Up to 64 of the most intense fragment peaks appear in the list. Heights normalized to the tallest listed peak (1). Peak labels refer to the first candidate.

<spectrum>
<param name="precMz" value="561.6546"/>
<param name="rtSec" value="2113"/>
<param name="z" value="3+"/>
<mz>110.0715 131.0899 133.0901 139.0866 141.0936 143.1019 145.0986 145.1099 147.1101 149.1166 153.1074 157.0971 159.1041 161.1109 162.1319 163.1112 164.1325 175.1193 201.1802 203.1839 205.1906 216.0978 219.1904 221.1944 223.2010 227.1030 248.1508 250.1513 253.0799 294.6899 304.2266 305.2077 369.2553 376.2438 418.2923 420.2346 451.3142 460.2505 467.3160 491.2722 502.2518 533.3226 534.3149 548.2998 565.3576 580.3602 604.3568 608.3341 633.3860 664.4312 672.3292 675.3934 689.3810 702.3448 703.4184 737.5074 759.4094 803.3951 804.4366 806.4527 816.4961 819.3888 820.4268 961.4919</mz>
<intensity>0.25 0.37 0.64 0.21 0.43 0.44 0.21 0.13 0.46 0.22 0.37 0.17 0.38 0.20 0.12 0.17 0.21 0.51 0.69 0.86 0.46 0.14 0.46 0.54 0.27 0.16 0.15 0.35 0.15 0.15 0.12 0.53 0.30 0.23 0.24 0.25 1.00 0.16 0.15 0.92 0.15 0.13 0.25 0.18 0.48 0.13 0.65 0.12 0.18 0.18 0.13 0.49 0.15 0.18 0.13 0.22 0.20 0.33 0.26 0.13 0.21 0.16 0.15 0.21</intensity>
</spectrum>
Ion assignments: y1 +K(+304.21) 451.3142 | y2 +N 565.3576 | y3 +V 664.4312 | b1 +(+304.21)-A 376.2438 | b2 +D 491.2722 | b3 +I 604.3568 | b4 +A 675.3934 | b5 +E 804.4366
Match: (+304.21)-ADIAESQVNK(+304.21), 99%
Mods: an iTRAQ 8-plex tag on the N-terminus and an iTRAQ 8-plex tag on K10 | Molecular formula: C58[13C]14H123N19[15N]2O24 | Monoisotopic mass: 1681.9460 Da | Error: -2.4 ppm | Precursor neutral mass: 1681.942 Da

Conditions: Organism of origin: Sus scrofa domesticus. Recorded for this sample: run type: fraction series; strain: Duroc x Landrace x Large White crossbred; material: longissimus dorsi skeletal muscle; multiplexed diets: control (1.31% lysine), lysine deficiency (0.83% lysine), lysine rescue, pooled reference; fraction: 8. Cleavage enzyme: trypsin. Acquired on Orbitrap Fusion with HCD.